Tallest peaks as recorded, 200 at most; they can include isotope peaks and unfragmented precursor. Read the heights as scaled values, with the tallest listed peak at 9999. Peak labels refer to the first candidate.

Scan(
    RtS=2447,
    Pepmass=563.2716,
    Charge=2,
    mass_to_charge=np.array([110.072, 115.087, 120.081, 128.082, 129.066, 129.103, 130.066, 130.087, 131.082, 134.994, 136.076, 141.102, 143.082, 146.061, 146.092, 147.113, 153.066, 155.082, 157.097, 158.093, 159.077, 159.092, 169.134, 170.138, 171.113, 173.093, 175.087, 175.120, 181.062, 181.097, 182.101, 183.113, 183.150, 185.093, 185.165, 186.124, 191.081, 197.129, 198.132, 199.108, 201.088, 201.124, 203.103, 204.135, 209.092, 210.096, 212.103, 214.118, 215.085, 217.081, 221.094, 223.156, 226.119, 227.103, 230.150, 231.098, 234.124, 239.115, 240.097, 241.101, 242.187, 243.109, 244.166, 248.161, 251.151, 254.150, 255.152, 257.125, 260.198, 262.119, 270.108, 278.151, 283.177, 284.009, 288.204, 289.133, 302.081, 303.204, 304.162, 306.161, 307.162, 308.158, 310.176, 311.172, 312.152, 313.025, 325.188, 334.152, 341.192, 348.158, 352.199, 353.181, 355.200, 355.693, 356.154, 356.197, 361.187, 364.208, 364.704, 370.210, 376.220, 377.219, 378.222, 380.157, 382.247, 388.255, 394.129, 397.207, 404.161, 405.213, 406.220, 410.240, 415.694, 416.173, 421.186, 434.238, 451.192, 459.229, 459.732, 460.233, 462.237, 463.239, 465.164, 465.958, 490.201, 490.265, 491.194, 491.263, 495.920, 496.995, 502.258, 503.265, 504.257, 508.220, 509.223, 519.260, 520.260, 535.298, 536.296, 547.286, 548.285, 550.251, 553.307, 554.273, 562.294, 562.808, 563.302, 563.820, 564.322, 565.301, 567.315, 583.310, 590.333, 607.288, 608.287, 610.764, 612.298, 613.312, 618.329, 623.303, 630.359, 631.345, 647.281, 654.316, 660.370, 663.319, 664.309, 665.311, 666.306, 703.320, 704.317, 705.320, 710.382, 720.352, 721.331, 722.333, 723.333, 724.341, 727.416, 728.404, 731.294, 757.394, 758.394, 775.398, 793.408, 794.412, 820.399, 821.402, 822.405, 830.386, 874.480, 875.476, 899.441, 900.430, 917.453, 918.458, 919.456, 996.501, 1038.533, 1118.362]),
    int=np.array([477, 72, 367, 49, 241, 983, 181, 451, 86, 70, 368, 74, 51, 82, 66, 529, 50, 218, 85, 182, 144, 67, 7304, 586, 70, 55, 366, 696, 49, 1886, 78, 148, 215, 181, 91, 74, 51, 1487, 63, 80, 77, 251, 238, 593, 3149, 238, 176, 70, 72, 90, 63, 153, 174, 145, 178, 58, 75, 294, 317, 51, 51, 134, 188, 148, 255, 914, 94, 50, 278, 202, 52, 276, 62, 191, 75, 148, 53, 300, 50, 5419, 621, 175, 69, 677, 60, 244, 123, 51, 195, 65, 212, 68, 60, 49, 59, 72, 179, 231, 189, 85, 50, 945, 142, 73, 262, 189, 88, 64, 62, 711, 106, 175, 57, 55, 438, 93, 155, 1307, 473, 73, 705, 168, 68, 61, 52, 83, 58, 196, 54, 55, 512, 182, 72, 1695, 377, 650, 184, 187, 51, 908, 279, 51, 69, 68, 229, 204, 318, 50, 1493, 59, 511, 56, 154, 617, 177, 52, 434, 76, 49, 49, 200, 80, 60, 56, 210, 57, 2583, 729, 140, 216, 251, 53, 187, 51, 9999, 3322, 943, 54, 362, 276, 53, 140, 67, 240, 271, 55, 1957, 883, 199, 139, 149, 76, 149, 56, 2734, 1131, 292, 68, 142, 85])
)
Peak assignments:
int. VG-CO 129.103
int. VG 157.097
y1-NH3 158.093
int. PV-CO 169.134
int. PV-CO M+1 170.138
y1 175.120
a2 181.097
a2 M+1 182.101
b2-H2O 191.081
int. PV 197.129
int. PV M+1 198.132
b2 209.092
b2 M+1 210.096
int. VGG 214.118
int. PVG 254.150
int. PVG M+1 255.152
a3 278.151
y2-NH3 289.133
y2 306.161
y2 M+1 307.162
int. PVGG 311.172
a4 377.219
a4 M+1 378.222
y3-NH3 404.161
b4 405.213
b4 M+1 406.220
int. PVGGV 410.240
y3 421.186
a5 434.238
y9++ 459.229
y9++ M+1 459.732
y9++ M+2 460.233
b5 462.237
b5 M+1 463.239
y4-H2O 490.201
y4-NH3 491.194
a6 491.263
y4 508.220
y4 M+1 509.223
b6 519.260
b6 M+1 520.260
p-H2O++ 554.273
a7 590.333
y5 607.288
y5 M+1 608.287
b7 618.329
y6-NH3 647.281
y6 664.309
y6 M+1 665.311
y7-H2O 703.320
y7 721.331
y7 M+1 722.333
y7 M+2 723.333
y7 M+3 724.341
y9-H2O 899.441
y9-NH3 900.430
y9 917.453
y9 M+1 918.458
y9 M+2 919.456
y10-H2O 996.501
Peptide: (-17.03)-QPPVGGVSDMR
P(correct): 99%
Modifications: cyclisation to pyroglutamate on the N-terminus
Chemical formula: C47H76N14O16S
Calculated mass: 1124.5284 Da
Source protein: SHC-transforming protein 4 (SHC4, Q6S5L8)
Location: 382-392
Protein's organism: Homo sapiens
Residues the ladder does not order: Q1-P2, P3-V4

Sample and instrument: The sample was obtained from Homo sapiens. Proteins were subjected to digestion with trypsin. Fragmentation technique: HCD.